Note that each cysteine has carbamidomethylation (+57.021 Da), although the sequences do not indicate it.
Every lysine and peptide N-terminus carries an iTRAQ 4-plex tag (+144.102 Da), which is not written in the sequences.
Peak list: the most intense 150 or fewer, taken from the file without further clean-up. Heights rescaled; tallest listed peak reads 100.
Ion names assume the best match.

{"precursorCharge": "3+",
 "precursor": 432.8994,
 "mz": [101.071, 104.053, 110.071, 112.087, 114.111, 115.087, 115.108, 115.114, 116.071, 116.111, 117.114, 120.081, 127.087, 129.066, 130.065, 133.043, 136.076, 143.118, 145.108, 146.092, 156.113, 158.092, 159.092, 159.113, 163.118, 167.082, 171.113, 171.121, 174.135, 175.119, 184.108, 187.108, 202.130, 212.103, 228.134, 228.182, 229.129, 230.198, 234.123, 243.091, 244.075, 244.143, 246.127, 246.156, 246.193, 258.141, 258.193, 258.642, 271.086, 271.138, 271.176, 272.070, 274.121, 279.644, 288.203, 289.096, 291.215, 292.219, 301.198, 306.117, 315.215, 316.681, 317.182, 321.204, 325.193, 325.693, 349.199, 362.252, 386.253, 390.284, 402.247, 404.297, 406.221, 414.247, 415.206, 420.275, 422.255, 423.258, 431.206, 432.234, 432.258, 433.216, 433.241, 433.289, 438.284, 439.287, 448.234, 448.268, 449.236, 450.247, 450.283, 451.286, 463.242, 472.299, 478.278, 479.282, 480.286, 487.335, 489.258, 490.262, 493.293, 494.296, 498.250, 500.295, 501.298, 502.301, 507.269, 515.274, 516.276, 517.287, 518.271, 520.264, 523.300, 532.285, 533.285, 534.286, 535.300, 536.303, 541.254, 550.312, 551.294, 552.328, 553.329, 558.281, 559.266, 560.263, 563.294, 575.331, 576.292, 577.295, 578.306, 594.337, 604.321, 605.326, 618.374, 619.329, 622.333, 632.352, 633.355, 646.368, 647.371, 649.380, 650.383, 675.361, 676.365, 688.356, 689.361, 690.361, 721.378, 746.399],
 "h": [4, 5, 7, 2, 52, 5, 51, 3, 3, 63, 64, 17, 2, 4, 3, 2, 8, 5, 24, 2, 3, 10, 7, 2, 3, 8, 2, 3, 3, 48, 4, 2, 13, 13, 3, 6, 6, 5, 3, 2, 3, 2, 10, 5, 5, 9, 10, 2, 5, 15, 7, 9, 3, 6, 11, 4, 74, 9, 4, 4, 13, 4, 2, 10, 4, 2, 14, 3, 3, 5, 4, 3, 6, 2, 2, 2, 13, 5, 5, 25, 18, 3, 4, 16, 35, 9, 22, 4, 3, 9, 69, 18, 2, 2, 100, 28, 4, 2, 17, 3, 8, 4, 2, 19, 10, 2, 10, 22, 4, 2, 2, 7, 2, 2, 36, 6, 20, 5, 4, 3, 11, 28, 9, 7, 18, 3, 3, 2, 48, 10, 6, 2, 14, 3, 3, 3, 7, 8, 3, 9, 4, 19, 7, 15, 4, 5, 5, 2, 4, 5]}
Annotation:
m/z 175.119: y1+
m/z 288.203: y2+
m/z 448.234: y3+
m/z 576.292: y4+
m/z 675.361: y5+
m/z 746.399: y6+
m/z 202.130: b1+
m/z 349.199: b2+
m/z 450.247: b3+
m/z 551.294: b4+
m/z 622.333: b5+
m/z 158.092: y1-NH3+
m/z 271.176: y2-NH3+
m/z 431.206: y3-NH3+
m/z 558.281: y4-H2O+
m/z 559.266: y4-NH3+
m/z 533.285: b4-H2O+
m/z 604.321: b5-H2O+
m/z 174.135: a1+
m/z 321.204: a2+
m/z 422.255: a3+
m/z 523.300: a4+
m/z 594.337: a5+
m/z 101.071: imm(Q)
m/z 112.087: imm(R-NH3)
m/z 120.081: imm(F)
m/z 133.043: imm(C(cam))
m/z 145.108: whole tag
m/z 114.111: reporter
m/z 115.108: reporter
m/z 115.114: reporter
m/z 116.111: reporter
m/z 117.114: reporter
m/z 423.258: a3+ iso1
m/z 449.236: y3+ iso1
m/z 534.286: b4-H2O+ iso1
m/z 577.295: y4+ iso1
m/z 605.326: b5-H2O+ iso1
m/z 676.365: y5+ iso1
Sequences that fit:
1. GFTTAVQCLR (very strong)
Mods: only the fixed ones
Matched intensity: 40%
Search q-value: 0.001
From protein: 1-acyl-sn-glycerol-3-phosphate acyltransferase gamma (Agpat3, Q9D517)
Taxon: Mus musculus

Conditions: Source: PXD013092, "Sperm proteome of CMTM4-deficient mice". Derived from Mus musculus. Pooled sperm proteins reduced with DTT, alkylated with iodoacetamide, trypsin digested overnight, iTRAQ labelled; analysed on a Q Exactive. Sample details: material: sperm; itraq mix: Cmtm4 knockout and wild type. For digestion, trypsin was used. Measured on Q Exactive.